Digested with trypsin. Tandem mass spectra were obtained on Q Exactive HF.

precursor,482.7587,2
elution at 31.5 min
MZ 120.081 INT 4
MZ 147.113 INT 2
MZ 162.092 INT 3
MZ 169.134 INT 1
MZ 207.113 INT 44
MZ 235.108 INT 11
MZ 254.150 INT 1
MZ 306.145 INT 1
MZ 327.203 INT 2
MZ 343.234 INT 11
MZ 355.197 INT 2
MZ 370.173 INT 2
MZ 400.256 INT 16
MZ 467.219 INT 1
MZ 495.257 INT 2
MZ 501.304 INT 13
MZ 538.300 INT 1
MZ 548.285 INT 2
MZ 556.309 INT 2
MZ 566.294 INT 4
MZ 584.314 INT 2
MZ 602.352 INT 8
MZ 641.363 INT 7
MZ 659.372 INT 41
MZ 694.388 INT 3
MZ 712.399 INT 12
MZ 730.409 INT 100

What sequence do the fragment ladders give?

The precursor has m/z 482.7587 and charge 2+, which gives a neutral mass of 963.503 Da.

y series, read from the C-terminus, beginning at water plus a proton (19.018):
y1 147.113: +128.095 = K
y3 343.234: +196.121 = a gap that may be P + V (this step gives no order)
y4 400.256: +57.022 = G
y5 501.304: +101.048 = T
y6 602.352: +101.048 = T
y7 659.372: +57.020 = G
y8 730.409: +71.037 = A
The last y ion falls 234.10 short of MH+, which corresponds to a gap that may be A + Y, or F + S, or H + P (this step gives no order)

b series, read from the N-terminus, beginning at a proton (1.007):
b2 235.108: +234.101 = a gap that may be A + Y, or F + S, or H + P (this step gives no order)
b3 306.145: +71.037 = A

The steps fix (234.101 Da)AGTTG(196.121 Da)K, where a mass stands for residues that they leave open.

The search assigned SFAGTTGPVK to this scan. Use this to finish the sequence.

Gap 234.101 -> SF (234.100)
Gap 196.121 -> PV (196.121)
The peptide's calculated mass is 963.503 Da.

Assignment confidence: firm
Peak annotations: 147.113 is y1, 343.234 is y3, 400.256 is y4, 501.304 is y5, 602.352 is y6, 659.372 is y7, 730.409 is y8, 235.108 is b2, 306.145 is b3, 641.363 is y7-18, 712.399 is y8-18, 207.113 is a2, 254.150 is internal GPV, 355.197 is internal TGPV, 120.081 is F immonium